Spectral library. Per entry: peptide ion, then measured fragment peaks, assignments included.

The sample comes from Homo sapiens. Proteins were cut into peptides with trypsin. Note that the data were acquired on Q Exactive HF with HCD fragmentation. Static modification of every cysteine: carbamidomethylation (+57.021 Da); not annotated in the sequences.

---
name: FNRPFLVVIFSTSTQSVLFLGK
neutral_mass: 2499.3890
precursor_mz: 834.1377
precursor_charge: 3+
mz_array: [120.080, 129.101, 187.107, 204.133, 213.159, 317.216, 371.117, 413.211, 437.748, 464.284, 487.282, 516.198, 526.296, 565.733, 577.367, 763.471, 775.422, 785.392, 849.280, 874.488, 891.524, 898.473, 945.563, 962.360, 973.555, 992.573, 1031.389, 1049.395, 1058.644, 1079.601, 1086.639, 1130.459, 1140.575, 1148.467, 1180.651, 1233.696, 1247.528, 1253.664, 1267.685, 1414.746]
intensity_array: [59, 24, 14, 50, 17, 29, 17, 31, 28, 38, 30, 30, 15, 19, 26, 25, 21, 29, 30, 72, 15, 28, 17, 24, 100, 23, 55, 35, 14, 25, 56, 26, 35, 28, 14, 15, 21, 28, 26, 14]
ion: ["immonium F", "y1-H2O", "y2-NH3", "y2", "int LV", "y3", null, null, "b7(2+)", "y4", "b8(2+)", null, null, null, "y5", "y7", "b6", null, null, "b7", "y8", null, "a8", null, "b8", "y9", null, null, "a9", "y10", "b9", null, null, null, "y11", "b10", null, null, "y12", "y13"]
How sure: 0.99